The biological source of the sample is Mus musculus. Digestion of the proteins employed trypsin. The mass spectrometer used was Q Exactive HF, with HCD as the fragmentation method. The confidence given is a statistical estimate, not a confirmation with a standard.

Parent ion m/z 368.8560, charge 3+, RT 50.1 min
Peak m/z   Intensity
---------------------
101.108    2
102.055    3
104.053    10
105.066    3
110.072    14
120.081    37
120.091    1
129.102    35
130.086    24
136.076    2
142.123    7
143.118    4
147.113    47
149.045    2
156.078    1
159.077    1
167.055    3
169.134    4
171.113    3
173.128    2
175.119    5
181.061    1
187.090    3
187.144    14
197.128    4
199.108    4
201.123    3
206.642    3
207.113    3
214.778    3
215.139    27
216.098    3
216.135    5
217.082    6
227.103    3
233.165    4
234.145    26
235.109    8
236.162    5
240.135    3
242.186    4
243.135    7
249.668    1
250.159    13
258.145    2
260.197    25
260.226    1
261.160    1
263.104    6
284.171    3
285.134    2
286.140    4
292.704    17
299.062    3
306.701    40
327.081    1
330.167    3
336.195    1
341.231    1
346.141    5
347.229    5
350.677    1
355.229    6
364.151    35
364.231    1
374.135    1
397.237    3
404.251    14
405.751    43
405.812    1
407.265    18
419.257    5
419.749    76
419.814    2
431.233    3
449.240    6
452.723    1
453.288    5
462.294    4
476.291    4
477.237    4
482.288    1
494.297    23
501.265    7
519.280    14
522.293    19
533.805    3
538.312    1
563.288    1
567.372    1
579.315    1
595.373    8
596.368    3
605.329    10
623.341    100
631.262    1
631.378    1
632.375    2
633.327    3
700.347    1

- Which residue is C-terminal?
  Lysine (K).

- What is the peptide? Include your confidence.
  LSGFHVCVDK, strong, 95%

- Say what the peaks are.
  y1 (147.113) | y5 (563.288) | y6 (700.347) | y6(2+) (350.677) | y8(2+) (452.723) | b2 (201.123) | b3 (258.145) | y1-18 (129.102) | y1-17 (130.086) | b3-18 (240.135) | a2 (173.128) | imm(K) (101.108) | imm(H) (110.072) | imm(F) (120.081)

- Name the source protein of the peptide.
  EEF1A lysine methyltransferase 2 (Eef1akmt2, Q9D853), residues 144 to 153.

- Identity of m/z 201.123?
  For m/z 201.123, the assignment is b2: the first 2 residues (LS), charge 1+.

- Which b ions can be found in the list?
  b2 and b3.

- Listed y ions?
  y1, y5, y6 and y8.